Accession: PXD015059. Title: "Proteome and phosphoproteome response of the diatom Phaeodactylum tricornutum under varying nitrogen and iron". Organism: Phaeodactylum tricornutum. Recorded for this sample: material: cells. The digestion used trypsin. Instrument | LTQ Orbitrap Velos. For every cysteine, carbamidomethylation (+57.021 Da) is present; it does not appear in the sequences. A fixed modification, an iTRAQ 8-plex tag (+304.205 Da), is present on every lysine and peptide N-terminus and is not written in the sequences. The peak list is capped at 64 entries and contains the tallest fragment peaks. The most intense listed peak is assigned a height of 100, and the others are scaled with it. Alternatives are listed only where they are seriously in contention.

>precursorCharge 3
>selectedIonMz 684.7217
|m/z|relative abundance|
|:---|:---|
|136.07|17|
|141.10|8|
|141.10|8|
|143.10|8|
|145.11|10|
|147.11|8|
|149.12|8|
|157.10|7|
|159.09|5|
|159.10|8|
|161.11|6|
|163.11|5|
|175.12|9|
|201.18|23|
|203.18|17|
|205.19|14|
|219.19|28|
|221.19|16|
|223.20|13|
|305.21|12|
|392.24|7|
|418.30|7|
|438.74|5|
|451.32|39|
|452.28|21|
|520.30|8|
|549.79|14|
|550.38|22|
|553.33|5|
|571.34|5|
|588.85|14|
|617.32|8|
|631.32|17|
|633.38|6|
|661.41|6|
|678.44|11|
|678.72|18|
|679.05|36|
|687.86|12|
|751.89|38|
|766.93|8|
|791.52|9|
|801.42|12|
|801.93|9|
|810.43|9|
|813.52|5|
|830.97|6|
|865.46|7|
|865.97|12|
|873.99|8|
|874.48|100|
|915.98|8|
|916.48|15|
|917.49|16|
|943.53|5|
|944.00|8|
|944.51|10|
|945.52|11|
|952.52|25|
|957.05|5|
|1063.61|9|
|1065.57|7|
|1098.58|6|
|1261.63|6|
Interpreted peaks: no assignments
Rank 1: unknown
Measured neutral mass: 2051.143 Da